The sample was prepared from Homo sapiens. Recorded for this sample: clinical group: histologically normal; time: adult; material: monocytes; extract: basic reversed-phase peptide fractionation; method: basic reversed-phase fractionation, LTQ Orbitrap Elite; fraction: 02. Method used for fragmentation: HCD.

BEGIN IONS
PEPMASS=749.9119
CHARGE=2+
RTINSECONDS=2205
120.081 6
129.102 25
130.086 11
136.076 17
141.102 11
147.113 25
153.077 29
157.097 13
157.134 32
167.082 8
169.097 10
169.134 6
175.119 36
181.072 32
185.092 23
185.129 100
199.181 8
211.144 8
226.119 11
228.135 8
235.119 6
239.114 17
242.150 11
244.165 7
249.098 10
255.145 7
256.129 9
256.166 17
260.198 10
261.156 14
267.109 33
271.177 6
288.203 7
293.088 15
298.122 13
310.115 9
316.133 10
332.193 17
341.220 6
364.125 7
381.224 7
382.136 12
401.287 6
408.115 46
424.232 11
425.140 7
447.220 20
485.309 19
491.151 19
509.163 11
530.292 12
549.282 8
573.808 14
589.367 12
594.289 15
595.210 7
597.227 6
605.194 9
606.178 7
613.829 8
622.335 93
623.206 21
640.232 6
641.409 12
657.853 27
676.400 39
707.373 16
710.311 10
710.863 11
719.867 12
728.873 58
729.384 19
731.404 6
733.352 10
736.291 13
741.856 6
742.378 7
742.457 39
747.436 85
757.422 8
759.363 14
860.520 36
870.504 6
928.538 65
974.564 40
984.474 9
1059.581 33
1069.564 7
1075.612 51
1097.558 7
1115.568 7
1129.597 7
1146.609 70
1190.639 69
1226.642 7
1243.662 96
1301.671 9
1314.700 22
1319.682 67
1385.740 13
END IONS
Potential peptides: {"IAAPSMWTRPQIK": 0.99}
Mods: none
Elemental formula: C68H111N19O17S
Error: -2.2 ppm
Matched intensity: 39%
From protein: Golgi resident protein GCP60 (ACBD3, Q9H3P7)
Position in protein: 369-381
Protein's organism: Homo sapiens
Observed mass: 1497.809 Da
Peak assignments: 147.113: y1; 260.198: y2; 485.309: y4; 641.409: y5; 742.457: y6; 928.538: y7; 1059.581: y8; 530.292: y8(2+); 1146.609: y9; 573.808: y9(2+); 1243.662: y10; 622.335: y10(2+); 1314.700: y11; 657.853: y11(2+); 1385.740: y12; 185.129: b2; 256.166: b3; 129.102: y1-H2O; 130.086: y1-NH3; 1226.642: y10-NH3; 157.134: a2; 256.129: int. APS; 298.122: int. PSM-H2O; 316.133: int. PSM; 759.363: int. PSMWTR